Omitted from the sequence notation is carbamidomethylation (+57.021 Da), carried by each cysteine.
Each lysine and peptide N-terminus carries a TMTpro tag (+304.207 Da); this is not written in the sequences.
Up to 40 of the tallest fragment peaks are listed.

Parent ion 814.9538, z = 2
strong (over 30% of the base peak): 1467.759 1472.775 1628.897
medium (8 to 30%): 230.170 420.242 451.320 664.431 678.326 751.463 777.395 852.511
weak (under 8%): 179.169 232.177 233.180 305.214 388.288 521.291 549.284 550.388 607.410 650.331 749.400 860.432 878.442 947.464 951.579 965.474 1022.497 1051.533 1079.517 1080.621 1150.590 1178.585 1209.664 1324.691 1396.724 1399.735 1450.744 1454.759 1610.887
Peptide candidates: {"DEEVTSGGVK": "99%"}
Modified residues: only the fixed ones
Calculated monoisotopic mass: 1627.8914 Da
Matched intensity: 68%
Backbone bonds with an ion: 9 of 9
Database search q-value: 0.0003
Source protein: Xin actin-binding repeat-containing protein 1-like (LOC103065898, A0A9F5MTW9)
Position in protein: 547-556
Neutral mass: 1627.893 Da
Order taken from the database: none
Marked peaks: [(305.214, "tag ion"), (420.242, "b1"), (451.320, "y1"), (521.291, "a2"), (549.284, "b2"), (550.388, "y2"), (607.410, "y3"), (650.331, "a3"), (664.431, "y4"), (678.326, "b3"), (749.400, "a4"), (751.463, "y5"), (777.395, "b4"), (852.511, "y6"), (860.432, "b5-H2O"), (878.442, "b5"), (947.464, "b6-H2O"), (951.579, "y7"), (965.474, "b6"), (1022.497, "b7"), (1079.517, "b8"), (1080.621, "y8"), (1150.590, "a9"), (1178.585, "b9"), (1209.664, "y9"), (1628.897, "prec")]

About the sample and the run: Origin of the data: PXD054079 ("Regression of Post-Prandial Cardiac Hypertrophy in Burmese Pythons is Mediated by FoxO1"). The sample was obtained from Python bivittatus. Ventricle lysed in SDS buffer, reduced/alkylated, SP3 digestion with Lys-C/trypsin, TMTpro 16-plex labelling, high-pH reversed-phase fractionation into 12 fractions, nano C18 LC on Q Exactive HF-X, HCD MS2 data-dependent top-15. Sample conditions: material: heart ventricle tissue; mixed: pooled feeding timepoints (TMT multiplex). The proteins underwent trypsin digestion. Mass spectrometer used: Q Exactive HF-X. Where isotope peaks gave a fragment's charge, it was converted to its singly charged m/z.